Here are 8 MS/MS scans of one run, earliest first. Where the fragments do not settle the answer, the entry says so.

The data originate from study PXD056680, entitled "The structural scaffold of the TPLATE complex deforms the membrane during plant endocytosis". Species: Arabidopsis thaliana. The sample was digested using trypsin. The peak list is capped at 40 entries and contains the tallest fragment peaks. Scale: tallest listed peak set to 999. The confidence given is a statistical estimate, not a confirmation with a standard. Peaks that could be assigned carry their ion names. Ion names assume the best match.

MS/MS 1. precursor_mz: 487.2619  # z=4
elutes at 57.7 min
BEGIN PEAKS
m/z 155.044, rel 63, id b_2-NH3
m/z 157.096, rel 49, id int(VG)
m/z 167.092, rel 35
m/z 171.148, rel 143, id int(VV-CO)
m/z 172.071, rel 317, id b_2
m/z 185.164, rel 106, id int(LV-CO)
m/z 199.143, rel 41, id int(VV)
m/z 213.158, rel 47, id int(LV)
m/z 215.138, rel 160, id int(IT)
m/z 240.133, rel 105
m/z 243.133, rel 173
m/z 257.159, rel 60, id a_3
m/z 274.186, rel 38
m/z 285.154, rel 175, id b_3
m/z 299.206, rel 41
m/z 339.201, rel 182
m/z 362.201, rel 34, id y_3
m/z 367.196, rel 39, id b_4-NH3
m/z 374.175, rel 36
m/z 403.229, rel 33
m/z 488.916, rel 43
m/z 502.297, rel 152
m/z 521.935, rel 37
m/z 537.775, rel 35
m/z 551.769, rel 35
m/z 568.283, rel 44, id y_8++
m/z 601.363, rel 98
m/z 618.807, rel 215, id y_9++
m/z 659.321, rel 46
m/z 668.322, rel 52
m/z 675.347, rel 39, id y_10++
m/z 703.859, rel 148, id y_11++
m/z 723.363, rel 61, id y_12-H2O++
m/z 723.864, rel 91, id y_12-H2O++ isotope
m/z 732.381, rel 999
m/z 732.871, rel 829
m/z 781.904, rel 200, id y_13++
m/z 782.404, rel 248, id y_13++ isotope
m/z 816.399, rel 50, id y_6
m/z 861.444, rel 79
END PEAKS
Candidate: GNLVVGGITYRPYH(cam)SQK [0.70]

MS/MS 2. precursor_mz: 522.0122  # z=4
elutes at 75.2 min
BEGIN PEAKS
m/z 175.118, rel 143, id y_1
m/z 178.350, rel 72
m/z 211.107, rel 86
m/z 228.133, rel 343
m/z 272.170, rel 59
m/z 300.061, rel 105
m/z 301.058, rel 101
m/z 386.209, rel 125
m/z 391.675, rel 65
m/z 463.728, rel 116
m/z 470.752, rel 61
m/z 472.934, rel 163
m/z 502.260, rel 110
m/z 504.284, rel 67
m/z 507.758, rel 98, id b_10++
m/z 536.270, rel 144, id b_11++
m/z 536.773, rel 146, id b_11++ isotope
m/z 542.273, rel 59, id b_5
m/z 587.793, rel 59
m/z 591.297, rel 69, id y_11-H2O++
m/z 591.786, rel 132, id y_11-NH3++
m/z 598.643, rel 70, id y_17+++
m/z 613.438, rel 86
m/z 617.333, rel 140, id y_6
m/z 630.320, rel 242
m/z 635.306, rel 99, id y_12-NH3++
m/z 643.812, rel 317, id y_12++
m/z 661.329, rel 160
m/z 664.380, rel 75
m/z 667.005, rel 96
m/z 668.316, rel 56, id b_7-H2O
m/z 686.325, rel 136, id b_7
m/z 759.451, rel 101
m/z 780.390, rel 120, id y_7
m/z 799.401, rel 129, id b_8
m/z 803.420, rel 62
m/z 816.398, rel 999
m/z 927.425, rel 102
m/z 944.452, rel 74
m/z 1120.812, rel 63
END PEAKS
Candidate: SGFHLSGLSQGPHYGGNLTR [0.90]
PTMs: none
Precursor mass error: +0.4 ppm
Intensity explained: 34%
Backbone bonds with an ion: 9 of 19
Peptide ends: one end was not made by the enzyme
Order not shown by the fragments: S1-F3, H4-L5, S6-G7, S9-Q10, P12-H13, G15-T19

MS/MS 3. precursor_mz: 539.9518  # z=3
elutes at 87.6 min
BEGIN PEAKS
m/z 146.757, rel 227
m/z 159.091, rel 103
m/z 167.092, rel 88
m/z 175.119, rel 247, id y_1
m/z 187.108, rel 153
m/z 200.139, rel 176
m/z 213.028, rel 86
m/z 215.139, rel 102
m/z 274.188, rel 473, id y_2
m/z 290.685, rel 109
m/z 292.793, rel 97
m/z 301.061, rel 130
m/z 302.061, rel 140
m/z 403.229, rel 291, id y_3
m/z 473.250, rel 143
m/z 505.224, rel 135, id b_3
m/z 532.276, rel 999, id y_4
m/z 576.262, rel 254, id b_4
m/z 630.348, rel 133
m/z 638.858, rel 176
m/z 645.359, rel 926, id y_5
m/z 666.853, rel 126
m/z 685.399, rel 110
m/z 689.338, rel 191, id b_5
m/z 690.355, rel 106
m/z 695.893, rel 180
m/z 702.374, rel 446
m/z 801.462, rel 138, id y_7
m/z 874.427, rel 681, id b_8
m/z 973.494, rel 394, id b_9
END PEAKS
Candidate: (cam)-YFHALGAGVIEEVR [0.45] or YFH(cam)ALGAGVIEEVR [0.25]
The doubt is over which residue is modified.

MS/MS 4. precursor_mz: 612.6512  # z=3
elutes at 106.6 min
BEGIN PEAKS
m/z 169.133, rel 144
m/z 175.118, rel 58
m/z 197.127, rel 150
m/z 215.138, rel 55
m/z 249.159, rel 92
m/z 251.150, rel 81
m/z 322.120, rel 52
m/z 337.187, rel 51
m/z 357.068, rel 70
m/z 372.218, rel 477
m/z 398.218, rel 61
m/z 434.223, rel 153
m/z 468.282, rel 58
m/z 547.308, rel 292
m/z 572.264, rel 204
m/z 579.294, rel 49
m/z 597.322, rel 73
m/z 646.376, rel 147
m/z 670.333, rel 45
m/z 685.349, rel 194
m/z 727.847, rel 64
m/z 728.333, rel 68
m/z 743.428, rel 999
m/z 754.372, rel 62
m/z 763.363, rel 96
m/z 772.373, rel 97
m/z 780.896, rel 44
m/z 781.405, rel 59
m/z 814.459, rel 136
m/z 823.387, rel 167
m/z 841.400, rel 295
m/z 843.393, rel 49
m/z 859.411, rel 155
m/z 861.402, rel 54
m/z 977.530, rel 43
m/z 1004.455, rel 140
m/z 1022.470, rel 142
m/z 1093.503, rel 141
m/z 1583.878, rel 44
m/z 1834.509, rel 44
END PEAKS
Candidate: no confident match

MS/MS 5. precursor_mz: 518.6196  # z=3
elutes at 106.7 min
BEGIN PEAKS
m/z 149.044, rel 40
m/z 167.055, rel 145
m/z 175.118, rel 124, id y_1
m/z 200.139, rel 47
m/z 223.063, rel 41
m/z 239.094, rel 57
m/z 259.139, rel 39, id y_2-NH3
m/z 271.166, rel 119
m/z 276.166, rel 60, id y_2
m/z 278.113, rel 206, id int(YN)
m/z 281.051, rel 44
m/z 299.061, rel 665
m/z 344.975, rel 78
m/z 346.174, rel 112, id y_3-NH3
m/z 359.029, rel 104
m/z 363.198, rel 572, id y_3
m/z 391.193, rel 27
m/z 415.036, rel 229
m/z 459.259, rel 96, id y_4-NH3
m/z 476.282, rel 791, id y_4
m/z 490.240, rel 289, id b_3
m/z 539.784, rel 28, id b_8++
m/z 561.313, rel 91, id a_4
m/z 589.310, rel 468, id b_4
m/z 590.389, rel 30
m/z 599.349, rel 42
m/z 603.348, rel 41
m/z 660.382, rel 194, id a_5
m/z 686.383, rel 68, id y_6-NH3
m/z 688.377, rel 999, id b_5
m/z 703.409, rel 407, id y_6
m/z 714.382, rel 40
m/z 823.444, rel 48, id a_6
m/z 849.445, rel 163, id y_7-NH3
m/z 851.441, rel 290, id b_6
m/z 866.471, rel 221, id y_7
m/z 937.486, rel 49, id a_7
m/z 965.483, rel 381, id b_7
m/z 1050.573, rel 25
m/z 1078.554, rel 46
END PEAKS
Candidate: (cam)-RFEVVYNLLSTR [0.45] or RFE(cam)VVYNLLSTR [0.25]
The doubt is over which residue is modified.

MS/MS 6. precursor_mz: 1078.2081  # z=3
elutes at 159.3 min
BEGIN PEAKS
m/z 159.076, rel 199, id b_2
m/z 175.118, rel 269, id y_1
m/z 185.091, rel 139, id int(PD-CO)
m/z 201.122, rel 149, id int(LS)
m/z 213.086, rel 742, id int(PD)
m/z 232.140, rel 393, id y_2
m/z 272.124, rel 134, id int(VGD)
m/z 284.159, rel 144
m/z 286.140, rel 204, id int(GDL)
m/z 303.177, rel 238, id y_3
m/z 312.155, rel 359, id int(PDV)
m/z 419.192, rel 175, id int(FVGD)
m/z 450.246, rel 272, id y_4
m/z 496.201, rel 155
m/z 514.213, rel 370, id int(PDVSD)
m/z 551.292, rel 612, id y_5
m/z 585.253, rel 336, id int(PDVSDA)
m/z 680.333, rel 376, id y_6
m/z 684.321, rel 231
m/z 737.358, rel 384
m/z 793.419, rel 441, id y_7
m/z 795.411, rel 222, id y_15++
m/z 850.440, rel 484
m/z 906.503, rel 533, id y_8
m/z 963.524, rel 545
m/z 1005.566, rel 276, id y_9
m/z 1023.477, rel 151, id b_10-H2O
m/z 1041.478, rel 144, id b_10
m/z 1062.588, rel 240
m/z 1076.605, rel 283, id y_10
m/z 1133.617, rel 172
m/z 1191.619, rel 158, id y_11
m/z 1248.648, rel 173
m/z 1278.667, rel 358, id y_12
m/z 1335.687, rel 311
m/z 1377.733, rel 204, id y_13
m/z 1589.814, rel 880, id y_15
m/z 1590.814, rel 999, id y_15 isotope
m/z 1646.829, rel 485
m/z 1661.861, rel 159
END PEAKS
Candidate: ASE(cam)NGPDLSIFVGDLAPDVSDAVLLETFAGR [0.40] or ASENGPD(cam)LSIFVGDLAPDVSDAVLLETFAGR [0.25]
The doubt is over which residue is modified.

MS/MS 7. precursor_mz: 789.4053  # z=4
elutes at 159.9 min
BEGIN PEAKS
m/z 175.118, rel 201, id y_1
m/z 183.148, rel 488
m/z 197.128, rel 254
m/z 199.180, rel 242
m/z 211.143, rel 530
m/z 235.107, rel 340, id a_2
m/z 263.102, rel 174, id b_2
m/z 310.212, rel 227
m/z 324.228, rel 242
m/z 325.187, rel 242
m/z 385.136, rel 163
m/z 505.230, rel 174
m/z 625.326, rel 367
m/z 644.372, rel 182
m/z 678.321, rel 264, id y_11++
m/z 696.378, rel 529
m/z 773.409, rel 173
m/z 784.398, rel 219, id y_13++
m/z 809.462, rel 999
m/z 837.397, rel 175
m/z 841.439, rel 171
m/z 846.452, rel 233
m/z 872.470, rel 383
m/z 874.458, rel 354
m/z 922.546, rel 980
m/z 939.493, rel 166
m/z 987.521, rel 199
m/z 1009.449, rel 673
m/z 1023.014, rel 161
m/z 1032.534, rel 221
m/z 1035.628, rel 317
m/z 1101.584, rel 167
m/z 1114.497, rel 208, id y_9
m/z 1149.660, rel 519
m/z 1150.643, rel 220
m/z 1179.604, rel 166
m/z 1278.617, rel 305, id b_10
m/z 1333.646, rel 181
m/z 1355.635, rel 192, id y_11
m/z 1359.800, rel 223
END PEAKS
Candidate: DFVFLH(cam)GYIEPVIVILQEEEHTWAGR [0.30] or DFVFLHGYIE(cam)PVIVILQEEEHTWAGR [0.05]
The doubt is over which residue is modified.

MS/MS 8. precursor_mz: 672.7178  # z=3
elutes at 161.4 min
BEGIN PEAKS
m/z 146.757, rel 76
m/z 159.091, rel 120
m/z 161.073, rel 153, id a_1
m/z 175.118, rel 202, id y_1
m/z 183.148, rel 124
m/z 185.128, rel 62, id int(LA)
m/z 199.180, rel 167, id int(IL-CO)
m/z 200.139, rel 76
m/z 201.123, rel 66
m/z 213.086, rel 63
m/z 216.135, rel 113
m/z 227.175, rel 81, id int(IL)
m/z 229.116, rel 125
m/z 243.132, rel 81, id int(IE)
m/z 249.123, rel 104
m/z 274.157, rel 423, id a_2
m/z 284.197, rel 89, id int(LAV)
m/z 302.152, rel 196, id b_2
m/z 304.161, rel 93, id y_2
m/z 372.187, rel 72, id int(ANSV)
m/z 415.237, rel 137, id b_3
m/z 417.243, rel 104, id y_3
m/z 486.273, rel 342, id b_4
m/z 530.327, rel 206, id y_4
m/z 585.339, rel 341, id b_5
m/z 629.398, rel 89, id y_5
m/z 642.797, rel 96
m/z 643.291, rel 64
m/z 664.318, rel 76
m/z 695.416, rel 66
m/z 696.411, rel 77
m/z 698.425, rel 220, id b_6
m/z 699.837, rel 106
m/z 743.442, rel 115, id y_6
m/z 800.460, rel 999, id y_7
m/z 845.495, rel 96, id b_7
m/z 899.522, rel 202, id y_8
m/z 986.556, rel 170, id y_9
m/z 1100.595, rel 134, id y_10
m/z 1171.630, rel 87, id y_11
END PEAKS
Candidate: (cam)-MILAVLFANSVGNVLIER [0.70] or M(cam)ILAVLFANSVGNVLIER [0.05]
The doubt is over which residue is modified.